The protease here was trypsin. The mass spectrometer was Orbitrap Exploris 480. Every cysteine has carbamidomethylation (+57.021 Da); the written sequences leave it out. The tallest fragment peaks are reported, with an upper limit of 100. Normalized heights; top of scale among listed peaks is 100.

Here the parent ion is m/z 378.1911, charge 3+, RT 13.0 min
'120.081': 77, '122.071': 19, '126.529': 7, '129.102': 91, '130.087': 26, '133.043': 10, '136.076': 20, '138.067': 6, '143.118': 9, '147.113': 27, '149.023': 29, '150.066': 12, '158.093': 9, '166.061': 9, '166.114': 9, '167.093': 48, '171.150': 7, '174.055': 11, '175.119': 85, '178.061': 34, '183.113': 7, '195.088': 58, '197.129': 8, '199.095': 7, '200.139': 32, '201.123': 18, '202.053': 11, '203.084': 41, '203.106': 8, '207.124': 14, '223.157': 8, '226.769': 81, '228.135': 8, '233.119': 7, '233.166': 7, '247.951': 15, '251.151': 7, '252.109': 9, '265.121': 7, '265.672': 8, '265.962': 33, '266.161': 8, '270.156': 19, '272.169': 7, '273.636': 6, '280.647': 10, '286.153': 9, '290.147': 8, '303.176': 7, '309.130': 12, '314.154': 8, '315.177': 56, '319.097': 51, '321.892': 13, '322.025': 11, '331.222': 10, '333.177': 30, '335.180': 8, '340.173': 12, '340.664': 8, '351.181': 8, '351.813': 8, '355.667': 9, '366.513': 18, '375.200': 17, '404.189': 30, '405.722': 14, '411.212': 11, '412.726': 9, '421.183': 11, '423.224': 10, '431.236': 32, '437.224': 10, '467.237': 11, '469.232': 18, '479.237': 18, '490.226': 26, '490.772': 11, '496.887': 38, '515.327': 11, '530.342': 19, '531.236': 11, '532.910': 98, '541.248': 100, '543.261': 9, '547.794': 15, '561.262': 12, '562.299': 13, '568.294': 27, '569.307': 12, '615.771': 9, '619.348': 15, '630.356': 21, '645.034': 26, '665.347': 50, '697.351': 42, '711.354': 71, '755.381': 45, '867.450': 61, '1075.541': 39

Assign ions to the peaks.
m/z 541.248: y4
m/z 175.119: y1
m/z 711.354: y6
m/z 195.088: b2
m/z 167.093: a2
m/z 1075.541: y9
m/z 404.189: y3
m/z 479.237: b5
m/z 309.130: b3
m/z 412.726: y7++
m/z 158.093: y1-NH3
m/z 290.147: y2

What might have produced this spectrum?
GHNLGIHNDR, probability 99%